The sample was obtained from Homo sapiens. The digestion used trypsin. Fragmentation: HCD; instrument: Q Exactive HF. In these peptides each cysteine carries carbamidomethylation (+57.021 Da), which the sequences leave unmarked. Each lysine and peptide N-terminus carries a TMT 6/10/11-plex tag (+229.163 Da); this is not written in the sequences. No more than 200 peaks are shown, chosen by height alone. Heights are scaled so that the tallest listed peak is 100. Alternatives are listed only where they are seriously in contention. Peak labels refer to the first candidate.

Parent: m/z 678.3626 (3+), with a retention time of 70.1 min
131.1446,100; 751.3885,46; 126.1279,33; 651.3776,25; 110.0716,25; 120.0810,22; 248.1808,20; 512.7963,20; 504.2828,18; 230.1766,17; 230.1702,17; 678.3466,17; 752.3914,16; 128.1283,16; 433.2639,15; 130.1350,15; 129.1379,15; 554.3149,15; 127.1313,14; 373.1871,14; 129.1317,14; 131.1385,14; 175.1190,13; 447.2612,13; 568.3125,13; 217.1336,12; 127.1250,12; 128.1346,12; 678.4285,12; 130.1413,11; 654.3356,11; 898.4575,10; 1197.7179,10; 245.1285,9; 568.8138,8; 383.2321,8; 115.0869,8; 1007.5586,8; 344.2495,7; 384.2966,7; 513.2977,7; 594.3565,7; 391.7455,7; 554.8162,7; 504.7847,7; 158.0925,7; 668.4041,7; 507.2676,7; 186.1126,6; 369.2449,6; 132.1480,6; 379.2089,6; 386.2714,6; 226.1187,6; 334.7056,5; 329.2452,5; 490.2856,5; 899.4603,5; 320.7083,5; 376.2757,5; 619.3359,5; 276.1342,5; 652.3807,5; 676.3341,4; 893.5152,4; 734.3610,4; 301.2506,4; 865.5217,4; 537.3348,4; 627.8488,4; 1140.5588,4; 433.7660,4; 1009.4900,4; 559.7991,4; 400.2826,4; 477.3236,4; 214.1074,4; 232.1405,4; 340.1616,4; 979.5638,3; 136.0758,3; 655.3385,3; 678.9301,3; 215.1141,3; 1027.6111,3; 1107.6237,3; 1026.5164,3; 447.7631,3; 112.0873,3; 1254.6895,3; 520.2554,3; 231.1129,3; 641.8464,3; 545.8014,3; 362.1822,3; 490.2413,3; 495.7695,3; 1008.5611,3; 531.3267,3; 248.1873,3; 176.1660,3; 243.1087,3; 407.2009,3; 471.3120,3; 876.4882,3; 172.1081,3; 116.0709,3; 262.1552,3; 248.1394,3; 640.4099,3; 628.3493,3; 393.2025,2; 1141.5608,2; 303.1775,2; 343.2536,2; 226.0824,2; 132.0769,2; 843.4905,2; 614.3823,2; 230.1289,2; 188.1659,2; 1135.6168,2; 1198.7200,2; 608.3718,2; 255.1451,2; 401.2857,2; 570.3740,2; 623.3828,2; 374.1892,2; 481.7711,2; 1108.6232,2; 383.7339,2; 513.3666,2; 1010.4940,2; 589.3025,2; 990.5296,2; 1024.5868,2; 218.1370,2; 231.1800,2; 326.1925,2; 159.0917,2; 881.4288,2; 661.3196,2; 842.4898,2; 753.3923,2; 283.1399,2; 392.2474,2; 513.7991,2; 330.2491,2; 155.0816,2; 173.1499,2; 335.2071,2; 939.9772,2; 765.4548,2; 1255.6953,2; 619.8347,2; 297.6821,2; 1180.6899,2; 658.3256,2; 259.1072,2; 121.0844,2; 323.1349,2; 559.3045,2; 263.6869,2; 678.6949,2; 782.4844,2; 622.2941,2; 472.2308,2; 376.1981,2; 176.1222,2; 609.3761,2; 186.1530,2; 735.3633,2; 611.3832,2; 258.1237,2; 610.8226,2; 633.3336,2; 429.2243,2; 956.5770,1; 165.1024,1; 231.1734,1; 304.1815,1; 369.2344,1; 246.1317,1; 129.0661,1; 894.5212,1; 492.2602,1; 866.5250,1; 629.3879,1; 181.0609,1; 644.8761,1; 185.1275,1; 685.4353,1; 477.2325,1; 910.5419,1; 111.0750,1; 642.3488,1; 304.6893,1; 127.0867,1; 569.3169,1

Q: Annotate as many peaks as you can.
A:
175.1190 → y1 +R
232.1405 → y2 +G
379.2089 → y3 +F
507.2676 → y4 +Q
654.3356 → y5 +F
751.3885 → y6 +P
376.1981 → y6^2
898.4575 → y7 +F
1026.5164 → y8 +Q
1140.5588 → y9 +N
386.2714 → b1 +R
611.3832 → b4 +PAG
668.4041 → b5 +G
334.7056 → b5^2
765.4548 → b6 +P
383.2321 → b6^2
893.5152 → b7 +Q
447.2612 → b7^2
1007.5586 → b8 +N
504.2828 → b8^2
1135.6168 → b9 +Q
568.3125 → b9^2
641.8464 → b10^2 +F
158.0925 → y1-NH3
215.1141 → y2-NH3
362.1822 → y3-NH3
490.2413 → y4-NH3
734.3610 → y6-NH3
881.4288 → y7-NH3
1009.4900 → y8-NH3
537.3348 → b3-NH3
594.3565 → b4-NH3
297.6821 → b4-NH3^2
651.3776 → b5-NH3
326.1925 → b5-NH3^2
876.4882 → b7-NH3
990.5296 → b8-NH3
495.7695 → b8-NH3^2
559.3045 → b9-H2O^2
559.7991 → b9-NH3^2
633.3336 → b10-NH3^2
640.4099 → a5
865.5217 → a7
979.5638 → a8
1107.6237 → a9
127.0867 → internal-GP-CO
129.0661 → internal-AG
155.0816 → internal-GP
217.1336 → internal-FP-CO
226.1187 → internal-PQ
243.1087 → internal-QN
245.1285 → internal-FP
248.1394 → internal-QF-CO
276.1342 → internal-QF
283.1399 → internal-GPQ
340.1616 → internal-PQN
373.1871 → internal-QFP
520.2554 → internal-QFPF
112.0873 → R-NH3 immonium
120.0810 → F immonium
230.1702 → whole tag
126.1279 → tag reporter
127.1250 → tag reporter
127.1313 → tag reporter
128.1283 → tag reporter
128.1346 → tag reporter
129.1317 → tag reporter
129.1379 → tag reporter
130.1350 → tag reporter
130.1413 → tag reporter
131.1385 → tag reporter
131.1446 → tag reporter
121.0844 → F immonium M+1
132.1480 → tag reporter M+1
176.1222 → y1 M+1
218.1370 → internal-FP-CO M+1
231.1734 → whole tag M+1
246.1317 → internal-FP M+1
335.2071 → b5^2 M+1
374.1892 → internal-QFP M+1
383.7339 → b6^2 M+1
447.7631 → b7^2 M+1
504.7847 → b8^2 M+1
568.8138 → b9^2 M+1
569.3169 → b9^2 M+2
642.3488 → b10^2 M+1
652.3807 → b5-NH3 M+1
655.3385 → y5 M+1
735.3633 → y6-NH3 M+1
752.3914 → y6 M+1
753.3923 → y6 M+2
866.5250 → a7 M+1
894.5212 → b7 M+1
899.4603 → y7 M+1
1008.5611 → b8 M+1
1010.4940 → y8-NH3 M+1
1108.6232 → a9 M+1
1141.5608 → y9 M+1

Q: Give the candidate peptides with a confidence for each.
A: RPAGGPQNQFPFQFGR [0.99]

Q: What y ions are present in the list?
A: y1, y2, y3, y4, y5, y6, y7, y8 and y9.

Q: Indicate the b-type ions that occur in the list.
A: b1, b4, b5, b6, b7, b8, b9 and b10.

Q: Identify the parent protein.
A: AT-rich interactive domain-containing protein 1A (ARID1A, O14497), residues 1446 to 1461.